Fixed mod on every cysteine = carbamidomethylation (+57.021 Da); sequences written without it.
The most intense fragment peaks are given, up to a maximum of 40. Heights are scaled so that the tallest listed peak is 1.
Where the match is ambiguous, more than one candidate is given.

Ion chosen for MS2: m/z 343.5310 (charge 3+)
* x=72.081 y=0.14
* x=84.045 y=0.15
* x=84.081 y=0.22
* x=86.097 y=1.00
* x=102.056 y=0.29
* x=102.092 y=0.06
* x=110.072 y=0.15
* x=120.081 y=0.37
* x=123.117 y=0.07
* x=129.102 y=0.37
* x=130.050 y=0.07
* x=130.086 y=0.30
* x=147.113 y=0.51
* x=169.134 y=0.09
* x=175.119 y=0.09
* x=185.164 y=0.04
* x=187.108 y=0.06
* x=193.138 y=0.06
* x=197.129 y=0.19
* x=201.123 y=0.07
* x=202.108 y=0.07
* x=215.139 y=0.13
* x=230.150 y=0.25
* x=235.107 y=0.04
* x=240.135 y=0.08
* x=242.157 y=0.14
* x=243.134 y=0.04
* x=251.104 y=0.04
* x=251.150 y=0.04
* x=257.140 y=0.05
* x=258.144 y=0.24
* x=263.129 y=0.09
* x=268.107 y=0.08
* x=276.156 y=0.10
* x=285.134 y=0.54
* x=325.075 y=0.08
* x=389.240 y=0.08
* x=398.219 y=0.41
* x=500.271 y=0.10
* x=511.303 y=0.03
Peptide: FHLLELEK (prob. 0.99)
Monoisotopic mass: 1027.5702 Da | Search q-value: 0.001 | Order taken from the database: F1-H2
Matched peaks: 147.113 y1; 276.156 y2; 389.240 y3; 285.134 b2; 398.219 b3; 511.303 b4; 129.102 y1-18; 130.086 y1-17; 258.144 y2-18; 500.271 y4-18; 257.140 a2; 215.139 int LE-28; 243.134 int LE; 251.150 int HL; 84.045 immonium E-18; 84.081 immonium K-17; 86.097 immonium L/I; 102.056 immonium E; 110.072 immonium H; 120.081 immonium F

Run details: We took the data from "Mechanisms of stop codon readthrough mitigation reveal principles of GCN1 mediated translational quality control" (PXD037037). Species in the dataset: Caenorhabditis elegans and Homo sapiens. Digestion enzyme: trypsin. MS2 spectra: HCD, acquired on Q Exactive HF.